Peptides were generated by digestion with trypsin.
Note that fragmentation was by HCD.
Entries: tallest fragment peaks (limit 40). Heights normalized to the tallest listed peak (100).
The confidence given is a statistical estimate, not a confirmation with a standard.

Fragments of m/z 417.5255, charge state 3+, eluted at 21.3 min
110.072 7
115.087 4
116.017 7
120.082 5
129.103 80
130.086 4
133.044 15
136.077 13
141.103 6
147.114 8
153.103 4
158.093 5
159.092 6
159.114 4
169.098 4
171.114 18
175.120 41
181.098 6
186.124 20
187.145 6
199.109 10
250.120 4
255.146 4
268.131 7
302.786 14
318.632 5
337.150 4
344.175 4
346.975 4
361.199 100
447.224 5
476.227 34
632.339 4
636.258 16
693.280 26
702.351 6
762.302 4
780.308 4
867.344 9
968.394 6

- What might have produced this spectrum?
  GKPTSSGC[Carbamidomethyl]DWR
Match confidence: confident, 98%
Runners-up: none close

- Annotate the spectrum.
  133.044 is imm(C(cam)), 158.093 is y1-NH3, 159.092 is imm(W), 169.098 is b2-NH3, 171.114 is PT-CO internal, 175.120 is y1, 181.098 is PT-H2O internal, 186.124 is b2, 199.109 is PT internal, 318.632 is y4 2+, 344.175 is y2-NH3, 361.199 is y2, 476.227 is y3, 636.258 is y4, 693.280 is y5, 762.302 is y6-H2O, 780.308 is y6, 867.344 is y7, 968.394 is y8

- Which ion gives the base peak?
  Assignment for m/z 361.199: y2, i.e. the last 2 residues (WR), charge 1+.

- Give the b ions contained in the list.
  b2.